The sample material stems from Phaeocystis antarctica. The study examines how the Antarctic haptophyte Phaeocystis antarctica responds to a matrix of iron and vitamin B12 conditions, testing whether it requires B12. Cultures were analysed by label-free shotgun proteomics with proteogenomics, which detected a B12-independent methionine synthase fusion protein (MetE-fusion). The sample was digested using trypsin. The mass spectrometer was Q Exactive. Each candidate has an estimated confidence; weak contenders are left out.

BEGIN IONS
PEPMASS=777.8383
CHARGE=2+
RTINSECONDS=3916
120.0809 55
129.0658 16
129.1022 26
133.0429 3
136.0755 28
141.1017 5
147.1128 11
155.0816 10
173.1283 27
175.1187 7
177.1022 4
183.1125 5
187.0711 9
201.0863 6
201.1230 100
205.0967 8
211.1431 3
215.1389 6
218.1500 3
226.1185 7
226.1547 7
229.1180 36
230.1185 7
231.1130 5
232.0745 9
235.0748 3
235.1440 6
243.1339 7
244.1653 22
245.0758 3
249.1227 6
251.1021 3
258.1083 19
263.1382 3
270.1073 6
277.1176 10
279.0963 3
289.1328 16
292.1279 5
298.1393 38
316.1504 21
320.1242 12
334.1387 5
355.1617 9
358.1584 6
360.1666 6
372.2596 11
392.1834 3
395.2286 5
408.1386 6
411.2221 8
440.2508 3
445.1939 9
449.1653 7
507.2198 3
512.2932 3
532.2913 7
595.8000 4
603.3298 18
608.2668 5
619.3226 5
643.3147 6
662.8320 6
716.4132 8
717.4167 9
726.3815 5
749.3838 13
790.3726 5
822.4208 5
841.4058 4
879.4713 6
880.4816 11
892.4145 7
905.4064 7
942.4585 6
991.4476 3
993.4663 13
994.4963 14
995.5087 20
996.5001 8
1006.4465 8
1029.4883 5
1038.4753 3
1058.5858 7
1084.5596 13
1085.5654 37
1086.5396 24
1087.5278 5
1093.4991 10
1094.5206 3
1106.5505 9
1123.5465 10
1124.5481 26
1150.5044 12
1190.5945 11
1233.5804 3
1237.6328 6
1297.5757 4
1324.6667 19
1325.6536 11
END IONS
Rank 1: AGEFGSTDFTM(+15.99)TFK - 0.90
PTMs: oxidation on M11
Elemental formula: C69H99N15O24S
Monoisotopic mass: 1553.6708 Da
Precursor error: -5.6 ppm
Bond coverage: 9 of 13
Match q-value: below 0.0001
Order not fixed by the main ion series: A1-G2, G5-S6, T10-M11, T12-F13
Marked peaks: 147.1128 (y1), 395.2286 (y3), 643.3147 (y5), 790.3726 (y6), 905.4064 (y7), 1006.4465 (y8), 1150.5044 (y10), 1297.5757 (y11), 129.0658 (b2), 258.1083 (b3), 129.1022 (y1-18), 726.3815 (y6-64), 841.4058 (y7-64), 942.4585 (y8-64), 1029.4883 (y9-64), 1233.5804 (y11-64), 120.0809 (imm(F))